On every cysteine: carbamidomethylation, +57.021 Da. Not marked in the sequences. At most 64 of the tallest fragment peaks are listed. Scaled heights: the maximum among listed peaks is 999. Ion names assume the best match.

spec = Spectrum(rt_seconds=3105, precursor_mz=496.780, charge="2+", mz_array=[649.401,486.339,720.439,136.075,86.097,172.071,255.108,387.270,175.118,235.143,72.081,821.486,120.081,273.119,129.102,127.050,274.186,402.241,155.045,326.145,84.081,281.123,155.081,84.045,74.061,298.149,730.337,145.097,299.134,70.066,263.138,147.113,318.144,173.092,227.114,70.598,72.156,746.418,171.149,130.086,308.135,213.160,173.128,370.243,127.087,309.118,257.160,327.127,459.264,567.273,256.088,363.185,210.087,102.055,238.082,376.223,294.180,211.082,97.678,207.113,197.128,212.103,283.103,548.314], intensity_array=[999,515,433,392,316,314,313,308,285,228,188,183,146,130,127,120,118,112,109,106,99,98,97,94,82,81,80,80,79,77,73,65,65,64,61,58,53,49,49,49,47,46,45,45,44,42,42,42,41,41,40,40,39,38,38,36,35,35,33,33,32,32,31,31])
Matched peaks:
- y1 +R, 175.118
- y2 +V, 274.186
- y3 +L, 387.270
- y4 +V, 486.339
- y5 +Y, 649.401
- y6 +A, 720.439
- y7 +T, 821.486
- b2 +GN, 172.071
- b3 +T, 273.119
- y2-NH3, 257.160
- y3-NH3, 370.243
- y7-H2O²⁺, 402.241
- y8-H2O²⁺, 459.264
- b2-NH3, 155.045
- b3-H2O, 255.108
- b4-H2O, 326.145
- b4-NH3, 327.127
- int TA-CO, 145.097
- int TA-H2O, 155.081
- int TA, 173.092
- int VL, 213.160
- int YV-CO, 235.143
- int YV, 263.138
- int YVL, 376.223
- immonium V, 72.081
- immonium T, 74.061
- immonium L/I, 86.097
- immonium Y, 136.075
Top candidate: GNTAYVLVR
Confidence: very high
PTMs: none; Molecular formula: C44H73N13O13; Intensity explained: 73%; Bond coverage: 7 of 8; Observed mass: 991.545 Da

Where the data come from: The sample was digested using trypsin. For these measurements the instrument was Q Exactive Plus and fragmentation was done by HCD.